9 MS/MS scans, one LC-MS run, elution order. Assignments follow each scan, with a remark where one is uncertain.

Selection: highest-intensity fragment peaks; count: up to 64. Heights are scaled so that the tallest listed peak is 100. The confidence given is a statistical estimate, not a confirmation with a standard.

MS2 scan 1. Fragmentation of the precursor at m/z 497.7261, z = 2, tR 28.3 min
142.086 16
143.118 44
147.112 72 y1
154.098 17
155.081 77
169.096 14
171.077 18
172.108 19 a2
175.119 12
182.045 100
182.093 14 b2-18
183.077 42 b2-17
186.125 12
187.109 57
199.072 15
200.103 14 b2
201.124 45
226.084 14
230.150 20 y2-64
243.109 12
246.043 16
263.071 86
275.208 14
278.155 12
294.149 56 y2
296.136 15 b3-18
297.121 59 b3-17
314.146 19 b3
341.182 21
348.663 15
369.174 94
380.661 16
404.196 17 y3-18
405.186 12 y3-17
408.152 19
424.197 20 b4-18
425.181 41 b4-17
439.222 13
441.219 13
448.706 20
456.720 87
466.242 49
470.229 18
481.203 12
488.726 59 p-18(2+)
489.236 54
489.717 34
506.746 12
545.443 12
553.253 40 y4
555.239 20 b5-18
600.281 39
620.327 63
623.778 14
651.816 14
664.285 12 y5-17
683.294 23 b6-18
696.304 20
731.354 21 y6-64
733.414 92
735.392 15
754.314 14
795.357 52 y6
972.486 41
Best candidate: QANQMQM[+15.9949]K (confidence 99%)
Calculated monoisotopic mass: 993.4372 Da; Order not fixed by the main ion series: Q1-A2, M5-Q6

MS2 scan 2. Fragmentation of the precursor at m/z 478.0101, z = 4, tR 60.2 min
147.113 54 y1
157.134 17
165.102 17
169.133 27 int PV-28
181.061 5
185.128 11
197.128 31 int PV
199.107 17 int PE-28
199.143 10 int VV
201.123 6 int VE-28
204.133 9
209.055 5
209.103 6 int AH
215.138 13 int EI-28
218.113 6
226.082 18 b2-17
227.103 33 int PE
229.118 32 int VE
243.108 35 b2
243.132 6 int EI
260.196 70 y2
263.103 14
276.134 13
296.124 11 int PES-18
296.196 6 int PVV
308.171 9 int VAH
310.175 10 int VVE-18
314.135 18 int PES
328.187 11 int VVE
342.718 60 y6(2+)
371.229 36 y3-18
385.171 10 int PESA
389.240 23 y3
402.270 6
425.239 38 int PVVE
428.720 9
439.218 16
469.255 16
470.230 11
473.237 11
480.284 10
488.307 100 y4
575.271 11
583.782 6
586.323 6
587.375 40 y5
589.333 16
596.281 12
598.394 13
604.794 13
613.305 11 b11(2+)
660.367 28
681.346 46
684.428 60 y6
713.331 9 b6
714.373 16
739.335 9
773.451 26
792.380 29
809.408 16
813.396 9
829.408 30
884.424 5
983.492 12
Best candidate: NQVAHYKPESAPVVEIK (confidence 99%)
Calculated monoisotopic mass: 1908.0105 Da; Organism: Bdellovibrio bacteriovorus; Order not fixed by the main ion series: N1-Q2, V3-Y6, K7-A11

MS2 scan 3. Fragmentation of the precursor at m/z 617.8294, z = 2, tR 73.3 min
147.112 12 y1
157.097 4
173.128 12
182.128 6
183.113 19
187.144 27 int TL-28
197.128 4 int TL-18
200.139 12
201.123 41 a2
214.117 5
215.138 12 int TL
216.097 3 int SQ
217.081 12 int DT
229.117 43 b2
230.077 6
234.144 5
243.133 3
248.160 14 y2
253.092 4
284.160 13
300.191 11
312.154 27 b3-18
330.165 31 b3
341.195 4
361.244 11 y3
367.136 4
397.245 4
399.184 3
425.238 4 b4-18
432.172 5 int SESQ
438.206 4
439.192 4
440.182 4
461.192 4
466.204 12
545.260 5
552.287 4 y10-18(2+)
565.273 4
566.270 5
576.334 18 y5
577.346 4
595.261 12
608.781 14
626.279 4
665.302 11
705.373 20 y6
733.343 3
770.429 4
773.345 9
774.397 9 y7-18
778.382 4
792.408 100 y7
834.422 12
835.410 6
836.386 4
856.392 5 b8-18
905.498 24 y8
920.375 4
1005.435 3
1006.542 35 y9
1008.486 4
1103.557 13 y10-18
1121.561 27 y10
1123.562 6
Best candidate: IDTLSESQLTK (confidence 99%)
Calculated monoisotopic mass: 1233.6452 Da; Organism: Bdellovibrio bacteriovorus; Order not fixed by the main ion series: S7-Q8
Likely also present: VGGVM[+15.9949]FYNDSK (2+), giving b2 157.097, b3 214.117, y2 234.144, y5 626.279, y6 773.345, y7 920.375

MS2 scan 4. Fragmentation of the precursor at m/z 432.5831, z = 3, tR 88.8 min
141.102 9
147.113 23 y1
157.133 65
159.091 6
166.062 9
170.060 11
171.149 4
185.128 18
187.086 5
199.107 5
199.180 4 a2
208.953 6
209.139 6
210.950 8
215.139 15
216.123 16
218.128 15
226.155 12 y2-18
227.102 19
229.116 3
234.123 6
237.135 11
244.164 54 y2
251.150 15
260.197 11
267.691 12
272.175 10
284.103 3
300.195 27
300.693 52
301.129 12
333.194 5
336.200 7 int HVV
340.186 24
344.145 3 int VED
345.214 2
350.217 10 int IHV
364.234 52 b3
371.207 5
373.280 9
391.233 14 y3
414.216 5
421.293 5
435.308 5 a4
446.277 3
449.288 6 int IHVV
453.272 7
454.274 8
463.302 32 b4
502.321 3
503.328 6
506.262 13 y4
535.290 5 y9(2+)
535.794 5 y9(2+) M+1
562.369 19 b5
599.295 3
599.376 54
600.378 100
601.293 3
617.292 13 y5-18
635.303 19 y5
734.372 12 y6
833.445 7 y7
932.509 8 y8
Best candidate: IIHVVVEDFPK (confidence 99%)
Calculated monoisotopic mass: 1294.7285 Da; Organism: Bdellovibrio bacteriovorus; Order not fixed by the main ion series: none

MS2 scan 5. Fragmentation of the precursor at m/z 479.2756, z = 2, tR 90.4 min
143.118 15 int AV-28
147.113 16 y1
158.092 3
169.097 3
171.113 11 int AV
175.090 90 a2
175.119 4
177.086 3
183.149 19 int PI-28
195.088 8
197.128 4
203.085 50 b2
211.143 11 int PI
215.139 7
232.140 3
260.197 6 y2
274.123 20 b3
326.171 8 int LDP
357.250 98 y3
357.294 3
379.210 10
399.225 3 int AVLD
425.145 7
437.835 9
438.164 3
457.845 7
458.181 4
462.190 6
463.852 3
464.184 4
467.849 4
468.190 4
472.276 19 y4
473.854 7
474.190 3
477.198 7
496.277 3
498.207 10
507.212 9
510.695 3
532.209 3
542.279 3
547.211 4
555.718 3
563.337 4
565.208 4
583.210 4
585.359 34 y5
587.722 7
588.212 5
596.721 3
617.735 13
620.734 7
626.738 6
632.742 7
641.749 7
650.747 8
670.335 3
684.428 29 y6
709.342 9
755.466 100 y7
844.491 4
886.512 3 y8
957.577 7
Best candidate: AMAVLDPIK (confidence 99%)
Calculated monoisotopic mass: 956.5365 Da; Organism: Bdellovibrio bacteriovorus; Order not fixed by the main ion series: none

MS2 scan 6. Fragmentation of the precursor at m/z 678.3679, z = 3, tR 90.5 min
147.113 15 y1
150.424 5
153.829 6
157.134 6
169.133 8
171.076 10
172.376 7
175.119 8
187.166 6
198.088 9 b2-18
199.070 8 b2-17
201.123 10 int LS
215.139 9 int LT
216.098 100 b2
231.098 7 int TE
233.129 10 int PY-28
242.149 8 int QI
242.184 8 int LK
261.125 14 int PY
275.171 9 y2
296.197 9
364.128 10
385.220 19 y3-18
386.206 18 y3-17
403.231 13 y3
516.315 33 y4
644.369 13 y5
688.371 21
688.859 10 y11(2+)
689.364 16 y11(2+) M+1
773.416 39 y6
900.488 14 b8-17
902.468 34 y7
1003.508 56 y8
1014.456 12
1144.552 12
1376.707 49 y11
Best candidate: TNLSLKPYLTEEQIQQK (confidence 50%) or TNLSLKPYITEEQIQQK (confidence 50%)

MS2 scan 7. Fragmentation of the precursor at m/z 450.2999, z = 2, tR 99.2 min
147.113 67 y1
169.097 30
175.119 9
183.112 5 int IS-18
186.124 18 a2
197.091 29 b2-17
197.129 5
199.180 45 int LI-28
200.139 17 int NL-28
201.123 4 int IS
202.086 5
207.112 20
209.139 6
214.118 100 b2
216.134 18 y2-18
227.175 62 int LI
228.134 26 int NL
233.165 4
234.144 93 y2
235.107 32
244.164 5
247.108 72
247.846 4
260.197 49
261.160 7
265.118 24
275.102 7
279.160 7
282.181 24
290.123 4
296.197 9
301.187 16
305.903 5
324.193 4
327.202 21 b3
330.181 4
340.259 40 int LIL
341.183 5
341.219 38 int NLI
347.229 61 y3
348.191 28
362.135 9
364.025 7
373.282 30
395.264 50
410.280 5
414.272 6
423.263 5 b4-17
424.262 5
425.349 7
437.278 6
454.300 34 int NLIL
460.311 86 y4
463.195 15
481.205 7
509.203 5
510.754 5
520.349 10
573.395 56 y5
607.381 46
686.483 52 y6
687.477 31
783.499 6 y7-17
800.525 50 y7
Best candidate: VNLILISK (confidence 99%)
Calculated monoisotopic mass: 898.5852 Da; Order not fixed by the main ion series: none

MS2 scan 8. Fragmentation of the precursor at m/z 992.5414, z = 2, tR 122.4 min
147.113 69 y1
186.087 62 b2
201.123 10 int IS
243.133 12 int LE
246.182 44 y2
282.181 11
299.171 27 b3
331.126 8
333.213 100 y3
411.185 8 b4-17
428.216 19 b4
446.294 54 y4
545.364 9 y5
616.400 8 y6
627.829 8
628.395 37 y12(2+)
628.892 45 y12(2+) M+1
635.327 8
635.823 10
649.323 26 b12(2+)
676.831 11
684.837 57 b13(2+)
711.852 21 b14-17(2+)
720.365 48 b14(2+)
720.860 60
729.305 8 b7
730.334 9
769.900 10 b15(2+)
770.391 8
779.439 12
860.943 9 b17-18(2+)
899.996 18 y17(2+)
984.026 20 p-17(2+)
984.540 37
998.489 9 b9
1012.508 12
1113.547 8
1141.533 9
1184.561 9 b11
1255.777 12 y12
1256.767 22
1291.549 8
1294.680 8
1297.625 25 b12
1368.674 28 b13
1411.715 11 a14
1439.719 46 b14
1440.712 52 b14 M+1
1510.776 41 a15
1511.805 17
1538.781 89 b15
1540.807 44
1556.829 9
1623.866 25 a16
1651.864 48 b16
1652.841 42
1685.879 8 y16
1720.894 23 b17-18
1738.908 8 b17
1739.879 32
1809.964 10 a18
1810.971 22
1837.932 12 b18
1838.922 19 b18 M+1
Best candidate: ANLEGEDIREGLAAVISVK (confidence 99%)
Calculated monoisotopic mass: 1983.0637 Da; Organism: Bdellovibrio bacteriovorus; Order not fixed by the main ion series: A1-N2, G5-D7, I8-R9, E10-G11

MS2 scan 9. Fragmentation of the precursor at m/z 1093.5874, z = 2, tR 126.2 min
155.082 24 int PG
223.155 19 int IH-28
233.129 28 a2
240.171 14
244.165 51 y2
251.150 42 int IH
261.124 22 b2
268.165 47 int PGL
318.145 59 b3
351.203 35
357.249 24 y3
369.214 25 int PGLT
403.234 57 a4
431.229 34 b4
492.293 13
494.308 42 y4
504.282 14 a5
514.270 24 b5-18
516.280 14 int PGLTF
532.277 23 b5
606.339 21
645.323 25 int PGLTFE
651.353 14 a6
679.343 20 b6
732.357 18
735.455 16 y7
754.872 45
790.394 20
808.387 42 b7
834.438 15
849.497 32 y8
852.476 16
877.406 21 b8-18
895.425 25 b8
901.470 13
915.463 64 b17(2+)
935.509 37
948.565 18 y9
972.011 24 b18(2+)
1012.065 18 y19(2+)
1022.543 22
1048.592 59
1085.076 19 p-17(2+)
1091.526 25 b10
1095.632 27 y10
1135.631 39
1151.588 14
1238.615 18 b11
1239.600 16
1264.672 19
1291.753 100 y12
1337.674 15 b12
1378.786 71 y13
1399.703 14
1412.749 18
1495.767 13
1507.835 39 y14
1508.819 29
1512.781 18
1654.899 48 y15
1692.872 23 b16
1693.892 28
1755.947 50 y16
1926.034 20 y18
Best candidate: YPGLTFESPVFVNGAIHLPK (confidence 99%)
Calculated monoisotopic mass: 2185.1572 Da; Organism: Bdellovibrio bacteriovorus; Order not fixed by the main ion series: P9-V10, G14-I16, P19-K20

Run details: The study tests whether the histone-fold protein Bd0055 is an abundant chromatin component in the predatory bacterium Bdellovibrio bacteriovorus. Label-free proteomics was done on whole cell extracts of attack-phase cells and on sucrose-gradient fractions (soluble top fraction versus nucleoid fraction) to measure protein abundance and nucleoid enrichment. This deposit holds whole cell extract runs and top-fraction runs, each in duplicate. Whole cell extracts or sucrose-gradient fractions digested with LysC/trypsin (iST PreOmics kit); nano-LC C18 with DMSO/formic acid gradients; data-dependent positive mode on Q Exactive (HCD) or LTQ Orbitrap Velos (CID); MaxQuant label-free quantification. Experimental condition: organism: Bdellovibrio bacteriovorus; material: cells; extract: whole cell extract; method: Q Exactive, HCD, 120 min gradient. Cleavage enzyme: trypsin. Ion dissociation was performed by HCD.